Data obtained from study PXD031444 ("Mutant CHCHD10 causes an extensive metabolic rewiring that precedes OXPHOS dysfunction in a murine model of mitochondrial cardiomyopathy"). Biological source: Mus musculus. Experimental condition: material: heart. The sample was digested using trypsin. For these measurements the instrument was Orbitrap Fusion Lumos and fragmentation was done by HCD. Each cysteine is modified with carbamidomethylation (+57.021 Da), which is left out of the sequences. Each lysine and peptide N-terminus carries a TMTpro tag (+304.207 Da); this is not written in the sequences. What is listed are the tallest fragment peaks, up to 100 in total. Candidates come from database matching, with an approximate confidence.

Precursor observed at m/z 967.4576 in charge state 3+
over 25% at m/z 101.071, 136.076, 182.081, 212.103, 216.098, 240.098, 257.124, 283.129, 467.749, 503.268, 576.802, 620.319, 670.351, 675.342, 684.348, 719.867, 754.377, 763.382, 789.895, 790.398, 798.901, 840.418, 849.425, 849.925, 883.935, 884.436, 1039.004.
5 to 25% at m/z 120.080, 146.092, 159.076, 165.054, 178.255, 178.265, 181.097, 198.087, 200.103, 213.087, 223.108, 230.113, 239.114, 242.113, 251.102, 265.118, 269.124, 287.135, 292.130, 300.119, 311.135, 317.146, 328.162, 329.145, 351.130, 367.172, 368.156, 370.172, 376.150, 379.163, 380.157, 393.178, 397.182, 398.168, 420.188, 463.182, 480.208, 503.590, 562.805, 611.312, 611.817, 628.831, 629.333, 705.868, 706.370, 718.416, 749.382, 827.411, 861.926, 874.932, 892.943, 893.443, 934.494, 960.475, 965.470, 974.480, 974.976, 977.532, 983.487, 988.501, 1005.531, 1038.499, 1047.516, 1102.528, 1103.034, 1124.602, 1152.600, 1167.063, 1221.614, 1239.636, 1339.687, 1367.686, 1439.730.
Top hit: RQESEAFSQASATSYQQQASQTY [0.99]
Mods: only the fixed ones
Precursor mass error: -1.2 ppm
Share of listed intensity explained: 76%
Backbone bonds with an ion: 16 of 22
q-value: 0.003
Precursor neutral mass: 2899.351 Da
Specificity: one end was not made by the enzyme
Residues whose order the peaks leave open: R1-E3, S4-E5, Q18-Q21
Peak assignments: 182.081 = y1 +Y; 283.129 = y2 +T; 718.416 = b3 +RQE; 934.494 = b5 +SE; 467.749 = b5^2; 1005.531 = b6 +A; 503.268 = b6^2; 1152.600 = b7 +F; 576.802 = b7^2; 1239.636 = b8 +S; 620.319 = b8^2; 1367.686 = b9 +Q; 684.348 = b9^2; 719.867 = b10^2 +A; 763.382 = b11^2 +S; 798.901 = b12^2 +A; 849.425 = b13^2 +T; 892.943 = b14^2 +S; 974.480 = b15^2 +Y; 1038.499 = b16^2 +Q; 1102.528 = b17^2 +Q; 265.118 = y2-18; 393.178 = y3-18; 480.208 = y4-18; 988.501 = b6-17; 1221.614 = b8-18; 611.312 = b8-18^2; 675.342 = b9-18^2; 754.377 = b11-18^2; 789.895 = b12-18^2; 840.418 = b13-18^2; 883.935 = b14-18^2; 884.436 = b14-17^2; 965.470 = b15-18^2; 977.532 = a6; 1124.602 = a7; 1339.687 = a9; 159.076 = int(AS); 198.087 = int(SQ-18); 200.103 = int(QA); 212.103 = int(QT-18); 216.098 = int(SQ); 223.108 = int(SY-28); 230.113 = int(QT); 251.102 = int(SY); 257.124 = int(QQ); 269.124 = int(SQA-18); 287.135 = int(SQA); 292.130 = int(YQ); 317.146 = int(SQT); 328.162 = int(QQA); 379.163 = int(SYQ); 420.188 = int(YQQ); 101.071 = imm Q; 120.080 = imm F; 136.076 = imm Y; 611.817 = b8-18^2 isotope; 790.398 = b12-18^2 isotope; 849.925 = b13^2 isotope; 893.443 = b14^2 isotope; 974.976 = b15^2 isotope; 1039.004 = b16^2 isotope; 1103.034 = b17^2 isotope